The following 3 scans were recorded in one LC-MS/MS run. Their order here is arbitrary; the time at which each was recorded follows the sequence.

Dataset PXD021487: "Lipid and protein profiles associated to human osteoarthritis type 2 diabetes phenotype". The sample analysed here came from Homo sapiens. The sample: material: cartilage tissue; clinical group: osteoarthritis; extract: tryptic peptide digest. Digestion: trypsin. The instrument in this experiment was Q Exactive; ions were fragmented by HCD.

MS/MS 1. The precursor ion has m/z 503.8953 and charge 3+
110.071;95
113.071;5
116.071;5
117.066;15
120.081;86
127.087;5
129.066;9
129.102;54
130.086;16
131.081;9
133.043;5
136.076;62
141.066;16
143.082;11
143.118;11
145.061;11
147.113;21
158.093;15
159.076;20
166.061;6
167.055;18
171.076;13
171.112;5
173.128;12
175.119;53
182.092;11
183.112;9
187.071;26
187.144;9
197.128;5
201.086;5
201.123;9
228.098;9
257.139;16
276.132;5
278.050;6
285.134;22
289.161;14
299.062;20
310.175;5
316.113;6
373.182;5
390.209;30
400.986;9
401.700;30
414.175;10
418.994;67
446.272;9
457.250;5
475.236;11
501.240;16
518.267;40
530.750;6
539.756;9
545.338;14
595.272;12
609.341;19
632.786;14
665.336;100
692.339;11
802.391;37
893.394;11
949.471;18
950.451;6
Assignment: GSTGEEFHFQTGGR (99%)
Interpreted peaks: 665.336 = y6+, 110.071 = imm H, 120.081 = imm F, 175.119 = y1+, 518.267 = y5+, 802.391 = y7+, 401.700 = y7++, 390.209 = y4+, 187.071 = int(GE), 285.134 = int(FH), 159.076 = int(TG), 949.471 = y8+, 501.240 = y5-NH3+, 141.066 = int(TG-H2O), 257.139 = int(FH-CO), 158.093 = y1-NH3+, 117.066 = a2+, 632.786 = y11++, 289.161 = y3+, 595.272 = y10-H2O++, 475.236 = y8++, 145.061 = b2+, 414.175 = int(EFH), 131.081 = int(TG-CO), 539.756 = y9++, 228.098 = b3-H2O+, 316.113 = int(GEE), 530.750 = y9-H2O++, 373.182 = y4-NH3+, 276.132 = int(FQ)
RT (min): 55.4

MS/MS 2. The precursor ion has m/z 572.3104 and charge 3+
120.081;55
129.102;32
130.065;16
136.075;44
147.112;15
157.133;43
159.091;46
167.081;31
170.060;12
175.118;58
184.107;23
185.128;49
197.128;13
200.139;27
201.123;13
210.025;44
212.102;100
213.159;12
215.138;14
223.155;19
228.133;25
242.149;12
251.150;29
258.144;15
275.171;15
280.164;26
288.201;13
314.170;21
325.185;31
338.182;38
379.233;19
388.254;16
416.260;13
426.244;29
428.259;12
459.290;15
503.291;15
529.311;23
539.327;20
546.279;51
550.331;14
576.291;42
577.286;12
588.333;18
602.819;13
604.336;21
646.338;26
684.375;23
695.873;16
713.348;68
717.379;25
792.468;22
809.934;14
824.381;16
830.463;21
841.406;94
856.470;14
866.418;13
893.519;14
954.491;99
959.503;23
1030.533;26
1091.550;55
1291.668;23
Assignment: PNLVSLHLQHC[Carbamidomethyl]QIR (99%)
Interpreted peaks: 212.102 = b2+, 954.491 = y7+, 841.406 = y6+, 713.348 = y5+, 175.118 = y1+, 1091.550 = y8+, 546.279 = y8++, 576.291 = y4+, 338.182 = int(SLH), 325.185 = b3+, 251.150 = int(LH), 200.139 = int(NL-CO), 646.338 = y10++, 228.133 = int(NL), 1291.668 = y10+, 184.107 = a2+, 223.155 = int(LH-CO), 695.873 = y11++, 824.381 = y6-NH3+, 288.201 = y2+, 201.123 = int(SL), 416.260 = y3+, 602.819 = y9++, 242.149 = int(LQ), 213.159 = int(LV)
RT (min): 79.7

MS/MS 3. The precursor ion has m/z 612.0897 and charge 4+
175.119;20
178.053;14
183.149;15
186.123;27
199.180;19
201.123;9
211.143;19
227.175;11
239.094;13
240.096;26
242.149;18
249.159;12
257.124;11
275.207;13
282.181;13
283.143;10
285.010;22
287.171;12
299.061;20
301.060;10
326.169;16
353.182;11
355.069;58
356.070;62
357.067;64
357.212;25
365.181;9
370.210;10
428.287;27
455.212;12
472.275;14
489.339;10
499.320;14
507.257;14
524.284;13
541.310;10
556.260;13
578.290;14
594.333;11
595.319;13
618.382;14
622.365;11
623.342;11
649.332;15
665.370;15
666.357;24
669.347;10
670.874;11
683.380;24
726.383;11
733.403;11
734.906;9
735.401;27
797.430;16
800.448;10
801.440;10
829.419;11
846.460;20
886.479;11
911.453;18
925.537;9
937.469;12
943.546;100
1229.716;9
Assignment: QQIK[Carbamyl]AAYLQETGKPLDETLKK (90%)
Interpreted peaks: 943.546 = y8+, 735.401 = y13-NH3++, 240.096 = b2-NH3+, 666.357 = b6-NH3+, 683.380 = b6+, 846.460 = b7+, 326.169 = int(PLD), 665.370 = b6-H2O+, 618.382 = y5+, 472.275 = y8++, 595.319 = b5-NH3+, 524.284 = b4-NH3+, 275.207 = y2+, 556.260 = int(PLDET), 455.212 = int(PLDE), 287.171 = int(TGK), 670.874 = y12-H2O++, 353.182 = b3-NH3+, 594.333 = b5-H2O+, 829.419 = b7-NH3+, 733.403 = y6+, 257.124 = b2+, 800.448 = y14++, 370.210 = b3+, 489.339 = y4+, 541.310 = b4+, 669.347 = int(PLDETL), 734.906 = y13-H2O++, 1229.716 = y11+, 925.537 = y8-H2O+
RT (min): 80.5